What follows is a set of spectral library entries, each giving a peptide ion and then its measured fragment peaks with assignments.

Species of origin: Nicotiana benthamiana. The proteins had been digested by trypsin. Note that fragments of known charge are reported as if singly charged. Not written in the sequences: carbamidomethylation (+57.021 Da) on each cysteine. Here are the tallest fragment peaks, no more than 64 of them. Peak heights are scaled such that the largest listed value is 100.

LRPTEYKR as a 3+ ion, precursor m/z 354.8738
1062.60;85 [p]
1044.59;8
1018.58;7
949.52;36 [y7]
916.46;37
859.44;7
793.42;20 [y6]
775.41;6 [y6-H2O]
696.37;17 [y5]
643.36;8
597.34;75 [b5]
595.32;28 [y4]
579.32;7 [b5-H2O]
577.31;29 [y4-H2O]
569.34;44 [a5]
553.31;13
532.29;17
468.29;40 [b4]
466.28;89 [y3]
466.26;7 [y7-H2O++]
450.28;24 [b4-H2O]
449.25;9 [y3-NH3]
440.30;8 [a4]
424.27;12
373.08;6
337.20;5
327.21;6
303.21;70 [y2]
303.02;6
295.00;5
286.19;8 [y2-NH3]
285.01;37
270.19;46 [b2]
253.17;81 [b2-NH3]
233.64;86 [y3++]
225.64;6 [b4-H2O++]
225.13;9 [y3-NH3++]
222.97;6
220.65;15
212.91;9
212.90;8
212.90;6
212.89;13
211.14;6
211.13;6
199.11;5 [int PT]
185.10;8
181.10;6 [int PT-H2O]
175.12;90 [y1]
171.11;17 [int PT-CO]
158.09;6 [y1-NH3]
157.11;5 [y1-H2O]
147.11;8
143.60;6 [y2-NH3++]
142.12;6
136.08;100 [Y immonium]
130.09;8
129.10;49
120.08;44
116.07;6
115.09;10
112.09;13 [R-NH3 immonium]
110.07;14
102.06;42 [E immonium]
Reliability: near certain, 99%